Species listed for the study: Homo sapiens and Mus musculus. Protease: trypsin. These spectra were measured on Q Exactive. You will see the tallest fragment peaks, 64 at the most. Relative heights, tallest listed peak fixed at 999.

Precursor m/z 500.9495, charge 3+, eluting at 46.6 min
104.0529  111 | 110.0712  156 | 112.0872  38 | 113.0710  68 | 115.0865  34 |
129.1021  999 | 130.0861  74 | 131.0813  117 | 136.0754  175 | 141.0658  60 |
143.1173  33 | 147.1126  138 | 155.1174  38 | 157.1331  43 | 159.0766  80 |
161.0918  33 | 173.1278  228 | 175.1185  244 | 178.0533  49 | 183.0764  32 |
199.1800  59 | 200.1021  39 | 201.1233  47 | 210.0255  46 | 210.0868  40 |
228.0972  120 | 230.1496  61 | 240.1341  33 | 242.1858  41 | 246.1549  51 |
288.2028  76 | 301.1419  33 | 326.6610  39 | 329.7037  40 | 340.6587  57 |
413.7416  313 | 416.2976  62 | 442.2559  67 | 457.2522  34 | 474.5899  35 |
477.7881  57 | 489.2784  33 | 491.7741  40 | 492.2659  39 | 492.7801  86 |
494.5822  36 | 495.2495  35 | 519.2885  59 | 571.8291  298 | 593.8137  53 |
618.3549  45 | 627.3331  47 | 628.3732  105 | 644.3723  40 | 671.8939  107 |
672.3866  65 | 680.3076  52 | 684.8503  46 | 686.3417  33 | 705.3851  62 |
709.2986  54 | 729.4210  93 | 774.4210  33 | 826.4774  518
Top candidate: GTSISTKPPLTKDR (prob. 0.99)
PTMs: none
Calculated monoisotopic mass: 1499.8308 Da
Precursor error: -2.7 ppm
Bond coverage: 8 of 13
Observed mass: 1499.827 Da
Assignments: 112.0872 (Imm-R-NH3), 131.0813 (a2), 141.0658 (b2-H2O), 159.0766 (b2), 175.1185 (y1), 228.0972 (b3-H2O), 413.7416 (y7^2), 477.7881 (y8^2), 491.7741 (b10^2), 519.2885 (y4), 571.8291 (y10^2), 628.3732 (y11^2), 671.8939 (y12^2), 729.4210 (y6), 826.4774 (y7)